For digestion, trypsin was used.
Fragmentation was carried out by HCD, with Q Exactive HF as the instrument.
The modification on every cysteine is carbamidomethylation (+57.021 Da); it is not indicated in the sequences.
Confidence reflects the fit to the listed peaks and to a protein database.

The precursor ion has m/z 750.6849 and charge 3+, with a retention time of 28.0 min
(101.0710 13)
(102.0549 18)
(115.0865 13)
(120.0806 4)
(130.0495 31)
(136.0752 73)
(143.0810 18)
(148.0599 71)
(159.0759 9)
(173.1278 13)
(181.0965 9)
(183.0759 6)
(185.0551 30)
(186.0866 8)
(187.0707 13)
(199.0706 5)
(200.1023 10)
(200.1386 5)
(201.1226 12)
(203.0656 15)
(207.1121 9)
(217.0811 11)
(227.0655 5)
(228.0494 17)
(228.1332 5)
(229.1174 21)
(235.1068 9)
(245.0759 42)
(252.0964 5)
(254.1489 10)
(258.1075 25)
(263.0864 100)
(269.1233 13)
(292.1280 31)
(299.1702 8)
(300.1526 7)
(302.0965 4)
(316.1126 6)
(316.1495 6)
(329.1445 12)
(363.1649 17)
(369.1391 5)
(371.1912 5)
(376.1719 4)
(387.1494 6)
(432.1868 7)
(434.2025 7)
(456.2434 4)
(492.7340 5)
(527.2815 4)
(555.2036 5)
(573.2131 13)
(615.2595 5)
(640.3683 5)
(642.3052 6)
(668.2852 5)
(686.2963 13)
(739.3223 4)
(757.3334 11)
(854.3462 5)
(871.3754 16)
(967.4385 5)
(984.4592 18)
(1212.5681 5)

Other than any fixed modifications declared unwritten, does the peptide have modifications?
No.

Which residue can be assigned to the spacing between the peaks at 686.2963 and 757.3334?
The interval measures 71.0371 and matches alanine (A), residue mass 71.0371.

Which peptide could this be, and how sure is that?
1. AADEGELANLLDAAAYQASIDE [very strong]

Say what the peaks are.
y1 148.06, y2 263.09, y3 376.17, y9 967.44, b2 143.08, b3 258.11, b4 387.15, b6 573.21, b7 686.30, b8 757.33, b9 871.38, b10 984.46, b12 1212.57, y1-H2O 130.05, y2-H2O 245.08, b4-H2O 369.14, b6-H2O 555.20, b7-H2O 668.29, b8-H2O 739.32, b9-NH3 854.35, a2 115.09, int. AS 159.08, int. SI-CO 173.13, int. AN 186.09, int. AD 187.07, int. QA 200.10, int. NL-CO 200.14, int. SI 201.12, int. AY-CO 207.11, int. NL 228.13, int. LD 229.12, int. AY 235.11, int. YQ 292.13, int. LAN 299.17, int. GEL 300.15, int. DEG 302.10, int. ADE 316.11, int. SID 316.15, int. DAAA 329.14, int. AYQ 363.16, int. GELA 371.19, int. AAYQ 434.20, int. NLLD 456.24, Imm-Q 101.07, Imm-E 102.05, Imm-Y 136.08

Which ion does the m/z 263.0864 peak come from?
For m/z 263.0864, the assignment is y2: the last 2 residues (DE), charge 1+.

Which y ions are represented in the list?
y1, y2, y3 and y9.

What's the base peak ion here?
You are looking at y2 at m/z 263.0864, which corresponds to the last 2 residues (DE), charge 1+.

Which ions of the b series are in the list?
b2, b3, b4, b6, b7, b8, b9, b10 and b12.